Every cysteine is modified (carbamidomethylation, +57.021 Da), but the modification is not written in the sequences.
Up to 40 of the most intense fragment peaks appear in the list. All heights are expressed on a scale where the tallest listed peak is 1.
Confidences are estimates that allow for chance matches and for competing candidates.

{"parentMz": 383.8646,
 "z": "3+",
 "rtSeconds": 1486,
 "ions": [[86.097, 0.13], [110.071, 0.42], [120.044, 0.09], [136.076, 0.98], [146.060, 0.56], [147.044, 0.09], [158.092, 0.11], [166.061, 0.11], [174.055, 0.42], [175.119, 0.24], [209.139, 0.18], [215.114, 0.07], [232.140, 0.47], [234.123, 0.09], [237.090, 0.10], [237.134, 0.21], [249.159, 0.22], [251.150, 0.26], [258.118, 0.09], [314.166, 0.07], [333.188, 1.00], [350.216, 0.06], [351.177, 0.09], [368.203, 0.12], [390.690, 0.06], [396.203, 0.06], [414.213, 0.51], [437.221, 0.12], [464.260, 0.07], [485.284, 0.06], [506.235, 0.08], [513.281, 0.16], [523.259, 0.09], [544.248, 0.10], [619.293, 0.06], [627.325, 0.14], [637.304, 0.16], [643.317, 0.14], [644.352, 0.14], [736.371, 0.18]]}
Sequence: YIHVNW[+3.9949]TGR
Reliability: fairly confident, 90%
Could also be: none found
Modified residues: oxidation to kynurenine on W6
Calculated monoisotopic mass: 1148.5727 Da
Mass error: -0.6 ppm
Intensity explained: 75%
Precursor neutral mass: 1148.572 Da
What each peak is:
- imm(L/I), 86.097
- imm(H), 110.071
- imm(Y), 136.076
- y1-NH3, 158.092
- y1, 175.119
- internal-HV-CO, 209.139
- y2-NH3, 215.114
- y2, 232.140
- internal-HV, 237.134
- a2, 249.159
- internal-IH, 251.150
- b5++, 314.166
- y3, 333.188
- internal-IHV, 350.216
- internal-HVN, 351.177
- b3-H2O, 396.203
- b3, 414.213
- y7++, 437.221
- internal-IHVN, 464.260
- a4, 485.284
- y4-NH3, 506.235
- b4, 513.281
- y4, 523.259
- y5-H2O, 619.293
- b5, 627.325
- y5, 637.304
- y6, 736.371

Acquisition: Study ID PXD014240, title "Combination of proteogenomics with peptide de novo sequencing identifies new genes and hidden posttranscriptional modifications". Sample: Sordaria macrospora. The sample: strain: R19027 (wild type); genotype: wild type; genome: PRJNA391581; material: mycelium; time: 7 days; medium: BMM liquid medium; method: trypsin digestion, pH 8. Proteolysis: trypsin.